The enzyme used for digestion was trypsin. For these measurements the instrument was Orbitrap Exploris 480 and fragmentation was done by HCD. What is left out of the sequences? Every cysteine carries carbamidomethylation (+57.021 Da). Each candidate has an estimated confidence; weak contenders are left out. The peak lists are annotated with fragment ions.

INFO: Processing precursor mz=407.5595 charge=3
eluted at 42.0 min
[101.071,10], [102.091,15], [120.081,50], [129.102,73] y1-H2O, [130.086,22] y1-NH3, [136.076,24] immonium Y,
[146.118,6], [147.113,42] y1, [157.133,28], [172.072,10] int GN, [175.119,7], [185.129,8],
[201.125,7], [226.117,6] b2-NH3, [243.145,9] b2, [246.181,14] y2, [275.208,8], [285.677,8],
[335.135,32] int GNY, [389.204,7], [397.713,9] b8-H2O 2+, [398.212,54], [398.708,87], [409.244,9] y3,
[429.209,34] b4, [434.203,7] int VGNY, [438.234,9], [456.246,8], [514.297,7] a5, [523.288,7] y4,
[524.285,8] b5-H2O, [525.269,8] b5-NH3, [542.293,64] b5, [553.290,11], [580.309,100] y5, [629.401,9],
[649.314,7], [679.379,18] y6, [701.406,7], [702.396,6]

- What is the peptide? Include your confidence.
  NKGELVGNYVK
Match confidence: very high, 99%
Other candidates: nothing close